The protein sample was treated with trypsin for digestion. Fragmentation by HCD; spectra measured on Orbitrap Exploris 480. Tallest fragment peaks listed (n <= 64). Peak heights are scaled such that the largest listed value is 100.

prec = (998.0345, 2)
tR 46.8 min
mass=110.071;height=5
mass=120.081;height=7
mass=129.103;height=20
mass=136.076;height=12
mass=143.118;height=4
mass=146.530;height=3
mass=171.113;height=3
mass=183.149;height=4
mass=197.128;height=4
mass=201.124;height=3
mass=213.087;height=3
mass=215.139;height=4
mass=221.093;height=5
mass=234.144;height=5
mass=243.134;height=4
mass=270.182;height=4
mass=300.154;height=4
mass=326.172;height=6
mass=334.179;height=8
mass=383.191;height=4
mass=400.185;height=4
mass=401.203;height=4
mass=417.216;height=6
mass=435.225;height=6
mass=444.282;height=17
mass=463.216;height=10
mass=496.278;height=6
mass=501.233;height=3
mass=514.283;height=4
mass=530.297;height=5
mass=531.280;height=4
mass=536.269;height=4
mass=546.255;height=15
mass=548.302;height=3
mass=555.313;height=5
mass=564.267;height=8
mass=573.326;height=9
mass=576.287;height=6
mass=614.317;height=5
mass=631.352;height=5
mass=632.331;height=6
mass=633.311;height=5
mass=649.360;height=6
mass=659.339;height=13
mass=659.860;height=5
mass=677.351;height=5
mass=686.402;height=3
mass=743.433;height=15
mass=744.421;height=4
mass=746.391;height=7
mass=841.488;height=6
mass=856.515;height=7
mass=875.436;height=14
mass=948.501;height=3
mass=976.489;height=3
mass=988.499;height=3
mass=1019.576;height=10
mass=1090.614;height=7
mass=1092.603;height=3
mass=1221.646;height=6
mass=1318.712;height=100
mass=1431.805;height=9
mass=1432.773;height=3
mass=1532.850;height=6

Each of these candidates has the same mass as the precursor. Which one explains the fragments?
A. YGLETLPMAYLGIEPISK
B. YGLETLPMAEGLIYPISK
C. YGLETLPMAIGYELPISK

YGLETLPMAYLGIEPISK, choice A.

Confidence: very high
Fragment assignments:
- 1318.712: y12
- 129.103: y1-H2O
- 444.282: y4
- 743.433: y7
- 546.255: b5-H2O
- 659.339: b6-H2O
- 136.076: Imm-Y
- 1019.576: y9
- 463.216: b4
- 1431.805: y13
- 573.326: y5
- 564.267: b5
- 334.179: b3
- 856.515: y8
- 1090.614: y10
- 1532.850: y14
- 649.360: a6
- 1221.646: y11
- 435.225: a4
- 576.287: int. PMAYL
- 677.351: b6
- 221.093: b2
- 659.860: y12^2+
- 234.144: y2
- 633.311: int. PMAYLG
- 555.313: y5-H2O
- 536.269: a5
- 215.139: int. TL
- 143.118: int. GL-CO
- 300.154: int. GLE
- 243.134: int. LE
- 401.203: int. GLET
- 197.128: int. TL-H2O
- 171.113: int. GL
- 686.402: y6
- 201.124: int. IS
- 976.489: b9